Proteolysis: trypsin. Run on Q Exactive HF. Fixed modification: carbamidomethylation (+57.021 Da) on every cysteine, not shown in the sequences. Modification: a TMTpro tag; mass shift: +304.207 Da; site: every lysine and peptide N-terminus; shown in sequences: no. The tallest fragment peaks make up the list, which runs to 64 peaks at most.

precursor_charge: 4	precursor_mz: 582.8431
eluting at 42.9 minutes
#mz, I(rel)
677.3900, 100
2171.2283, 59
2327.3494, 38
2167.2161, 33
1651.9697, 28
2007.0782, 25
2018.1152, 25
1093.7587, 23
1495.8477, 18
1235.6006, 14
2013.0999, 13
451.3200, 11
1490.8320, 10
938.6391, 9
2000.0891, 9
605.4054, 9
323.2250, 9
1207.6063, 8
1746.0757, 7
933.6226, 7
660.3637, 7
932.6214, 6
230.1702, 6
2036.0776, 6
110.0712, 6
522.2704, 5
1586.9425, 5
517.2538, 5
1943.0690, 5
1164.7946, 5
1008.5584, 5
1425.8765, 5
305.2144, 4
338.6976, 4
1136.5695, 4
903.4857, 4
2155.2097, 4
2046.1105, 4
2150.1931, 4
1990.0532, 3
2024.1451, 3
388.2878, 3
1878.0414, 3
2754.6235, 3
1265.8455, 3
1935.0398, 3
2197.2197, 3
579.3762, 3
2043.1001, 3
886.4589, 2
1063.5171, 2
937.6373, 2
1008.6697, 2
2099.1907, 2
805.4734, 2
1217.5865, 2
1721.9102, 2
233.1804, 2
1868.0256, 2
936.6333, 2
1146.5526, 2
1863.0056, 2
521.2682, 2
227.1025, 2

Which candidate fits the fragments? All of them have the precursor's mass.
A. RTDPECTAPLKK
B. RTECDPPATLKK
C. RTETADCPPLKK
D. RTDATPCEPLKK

A, peptide RTDPECTAPLKK.

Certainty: very high, 99%
Fragment matches: y1 (451.3200), y4 (1093.7587), y5 (1164.7946), y6 (1265.8455), y7 (1425.8765), y9 (1651.9697), b3 (677.3900), b5 (903.4857), b6 (1063.5171), b8 (1235.6006), b11 (1878.0414), b3-NH3 (660.3637), b5-NH3 (886.4589), b7-H2O (1146.5526), b8-H2O (1217.5865), a8 (1207.6063), cleaved tag (305.2144)